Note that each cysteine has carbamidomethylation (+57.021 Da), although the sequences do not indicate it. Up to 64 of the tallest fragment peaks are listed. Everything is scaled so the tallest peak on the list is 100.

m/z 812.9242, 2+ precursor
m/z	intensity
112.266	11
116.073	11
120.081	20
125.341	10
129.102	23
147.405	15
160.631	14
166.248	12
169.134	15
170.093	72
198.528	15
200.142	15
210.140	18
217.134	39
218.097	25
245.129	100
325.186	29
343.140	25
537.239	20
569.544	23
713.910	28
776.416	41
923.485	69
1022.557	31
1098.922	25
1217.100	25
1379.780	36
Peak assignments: 776.416 y7 | 923.485 y8 | 1022.557 y9 | 1379.780 y12 | 343.140 b3 | 129.102 y1-H2O | 218.097 a2 | 120.081 imm. F
Top candidate: NMPFIVFALESQTK
Estimated confidence: highly likely
Modifications: none; Formula: C75H117N17O21S; Calculated mass: 1623.8331 Da; Mass error: +0.5 ppm; Intensity explained: 35%; Source protein: DNA polymerase I (polA, P56105); Neutral mass: 1623.834 Da; Order taken from the database: N1-M2, F4-I5, A8-K14

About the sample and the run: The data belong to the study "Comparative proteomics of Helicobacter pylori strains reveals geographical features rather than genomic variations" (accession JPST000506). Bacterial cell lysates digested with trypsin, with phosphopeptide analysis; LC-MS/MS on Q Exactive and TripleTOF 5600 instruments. Experimental condition: organism: Helicobacter pylori. For digestion, trypsin was used.